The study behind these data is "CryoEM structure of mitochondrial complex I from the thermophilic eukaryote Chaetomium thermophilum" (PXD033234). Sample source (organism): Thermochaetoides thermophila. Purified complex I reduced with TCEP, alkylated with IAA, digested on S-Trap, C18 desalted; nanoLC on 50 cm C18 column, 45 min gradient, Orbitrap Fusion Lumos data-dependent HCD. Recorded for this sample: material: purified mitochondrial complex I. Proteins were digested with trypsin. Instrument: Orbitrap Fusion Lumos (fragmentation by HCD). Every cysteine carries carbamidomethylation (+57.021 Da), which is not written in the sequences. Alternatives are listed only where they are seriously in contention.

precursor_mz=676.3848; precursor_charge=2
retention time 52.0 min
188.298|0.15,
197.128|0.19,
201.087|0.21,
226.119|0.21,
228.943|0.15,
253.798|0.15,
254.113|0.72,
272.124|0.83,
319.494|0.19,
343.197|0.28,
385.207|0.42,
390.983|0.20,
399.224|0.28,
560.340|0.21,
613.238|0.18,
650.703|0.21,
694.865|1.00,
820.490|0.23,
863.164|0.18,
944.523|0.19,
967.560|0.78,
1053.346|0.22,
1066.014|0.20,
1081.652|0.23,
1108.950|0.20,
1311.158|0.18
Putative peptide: (ac)-ASAIFFLDLKGK
Confidence: 0.90
Precursor mass error: +0.2 ppm
Bond coverage: 5 of 11
Protein: AP-1 complex subunit mu-1-like protein (CTHT_0050630, G0SD31)
Residues: 2-13
Protein's organism: Chaetomium thermophilum
Neutral mass: 1350.755 Da
Order not fixed by the main ion series: A1-S2, F6-L7, D8-K12
Peak assignments:
b2	201.087
b3-H2O	254.113
b3	272.124
b4	385.207
y5	560.340
y7	820.490
y8	967.560